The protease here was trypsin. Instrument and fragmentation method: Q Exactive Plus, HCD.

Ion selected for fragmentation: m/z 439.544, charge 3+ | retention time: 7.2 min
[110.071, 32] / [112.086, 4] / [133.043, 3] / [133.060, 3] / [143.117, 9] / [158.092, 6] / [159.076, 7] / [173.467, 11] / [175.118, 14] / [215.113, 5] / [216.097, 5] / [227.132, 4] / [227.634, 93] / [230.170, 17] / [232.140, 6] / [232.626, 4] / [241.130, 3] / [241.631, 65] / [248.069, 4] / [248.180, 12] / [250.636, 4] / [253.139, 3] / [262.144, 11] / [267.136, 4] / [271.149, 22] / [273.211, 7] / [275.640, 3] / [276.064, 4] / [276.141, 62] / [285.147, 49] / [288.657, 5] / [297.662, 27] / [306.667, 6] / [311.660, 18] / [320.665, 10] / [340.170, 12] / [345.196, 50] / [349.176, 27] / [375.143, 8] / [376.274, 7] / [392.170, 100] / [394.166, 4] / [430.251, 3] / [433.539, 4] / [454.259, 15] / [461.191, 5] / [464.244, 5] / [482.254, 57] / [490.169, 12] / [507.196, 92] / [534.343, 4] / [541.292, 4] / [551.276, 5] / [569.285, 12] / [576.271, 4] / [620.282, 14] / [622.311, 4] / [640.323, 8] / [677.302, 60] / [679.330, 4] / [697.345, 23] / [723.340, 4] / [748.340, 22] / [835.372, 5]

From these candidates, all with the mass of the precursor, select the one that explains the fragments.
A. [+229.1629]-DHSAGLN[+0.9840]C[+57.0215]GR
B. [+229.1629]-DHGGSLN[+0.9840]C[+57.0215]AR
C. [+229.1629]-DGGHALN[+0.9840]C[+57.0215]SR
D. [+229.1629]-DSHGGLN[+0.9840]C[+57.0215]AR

Answer: A
How many b and y ions does each candidate match? 17 for A, 5 for B, 2 for C and 5 for D.

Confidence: near certain
Fragment ions:
  110.07 H immonium
  112.09 R-NH3 immonium
  133.04 C(cam) immonium
  158.09 y1-NH3
  159.08 int(SA)
  175.12 y1
  215.11 y2-NH3
  216.10 int(SAG)
  230.17 intact tag
  232.14 y2
  232.63 b2-H2O++
  241.63 b2++
  248.07 int(N[+0.9840]C[+57.0215]-CO)
  276.06 int(N[+0.9840]C[+57.0215])
  276.14 b3-H2O++
  285.15 b3++
  311.66 b4-H2O++
  320.67 b4++
  340.17 b5-H2O++
  345.20 b1
  349.18 b5++
  375.14 y3-NH3
  392.17 y3
  433.54 precursor-H2O+++
  454.26 a2
  464.24 b2-H2O
  482.25 b2
  490.17 y4-NH3
  507.20 y4
  541.29 a3
  551.28 b3-H2O
  569.29 b3
  620.28 y5
  622.31 b4-H2O
  640.32 b4
  677.30 y6
  679.33 b5-H2O
  697.35 b5
  748.34 y7
  835.37 y8